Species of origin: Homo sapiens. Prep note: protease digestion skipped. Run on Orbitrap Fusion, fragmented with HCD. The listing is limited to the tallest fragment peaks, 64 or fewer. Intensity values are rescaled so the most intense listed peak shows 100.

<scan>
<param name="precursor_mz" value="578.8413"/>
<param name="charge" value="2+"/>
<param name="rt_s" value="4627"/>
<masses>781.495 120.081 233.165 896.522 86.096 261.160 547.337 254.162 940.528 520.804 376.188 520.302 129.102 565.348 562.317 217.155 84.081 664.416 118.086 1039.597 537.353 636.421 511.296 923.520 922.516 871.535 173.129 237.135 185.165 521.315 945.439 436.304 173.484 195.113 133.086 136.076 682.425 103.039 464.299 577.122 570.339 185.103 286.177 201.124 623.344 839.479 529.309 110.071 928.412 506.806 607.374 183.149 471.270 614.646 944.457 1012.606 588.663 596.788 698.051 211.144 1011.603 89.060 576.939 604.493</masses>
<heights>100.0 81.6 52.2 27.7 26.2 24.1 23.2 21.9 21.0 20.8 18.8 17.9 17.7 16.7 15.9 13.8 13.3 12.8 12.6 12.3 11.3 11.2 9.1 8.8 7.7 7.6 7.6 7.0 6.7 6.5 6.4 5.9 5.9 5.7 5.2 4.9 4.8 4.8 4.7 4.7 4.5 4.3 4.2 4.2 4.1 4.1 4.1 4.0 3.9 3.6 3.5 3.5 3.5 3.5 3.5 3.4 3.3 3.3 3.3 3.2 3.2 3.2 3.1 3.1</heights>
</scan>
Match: FLDPRPLTVV
Estimated probability: 99%
Monoisotopic mass: 1155.6652 Da; Mass error: +2.5 ppm; Matched intensity: 70%; Backbone bonds with an ion: 5 of 9; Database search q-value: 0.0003; Organism: Homo sapiens; Order not fixed by the main ion series: F1-L2, P4-L7
Marked peaks: {"Imm-L/I": 86.096, "y1": 118.086, "Imm-F": 120.081, "internal TV-CO": 173.129, "internal PL-CO": 183.149, "internal TV": 201.124, "internal PL": 211.144, "y2": 217.155, "a2": 233.165, "internal PR": 254.162, "b2": 261.160, "b3": 376.188, "internal PRPL": 464.299, "b9-H2O^2": 511.296, "b9^2": 520.302, "b9^2 M+1": 520.804, "internal PRPLT": 565.348, "internal PRPLTV": 664.416, "y7": 781.495, "b7": 839.479, "y8": 896.522, "b8-H2O": 922.516, "b8-H2O M+1": 923.520, "b8": 940.528, "a9": 1011.603, "a9 M+1": 1012.606, "b9": 1039.597}